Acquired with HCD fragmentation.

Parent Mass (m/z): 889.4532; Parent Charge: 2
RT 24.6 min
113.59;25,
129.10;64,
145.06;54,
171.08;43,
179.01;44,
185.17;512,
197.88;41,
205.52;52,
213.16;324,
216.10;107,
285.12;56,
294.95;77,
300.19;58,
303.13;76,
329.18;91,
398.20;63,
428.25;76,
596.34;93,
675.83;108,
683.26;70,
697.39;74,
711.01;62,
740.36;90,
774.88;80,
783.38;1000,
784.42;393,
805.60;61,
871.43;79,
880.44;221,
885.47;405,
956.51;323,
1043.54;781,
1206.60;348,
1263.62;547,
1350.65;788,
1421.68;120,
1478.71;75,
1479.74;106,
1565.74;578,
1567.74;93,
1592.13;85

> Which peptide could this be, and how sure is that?
LVSGASGYSATSTSSFKK
Probability correct: 0.99
Could also be: n/a

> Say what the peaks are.
129.10	y1-H2O
145.06	internal SG
185.17	a2
213.16	b2
216.10	internal SGA
300.19	b3
303.13	internal SGAS
428.25	b5
596.34	y5
675.83	y13^2+
697.39	y6
783.38	y16^2+
784.42	y7
880.44	precursor-H2O^2+
885.47	y8
956.51	y9
1043.54	y10
1206.60	y11
1263.62	y12
1350.65	y13
1421.68	y14
1478.71	y15
1565.74	y16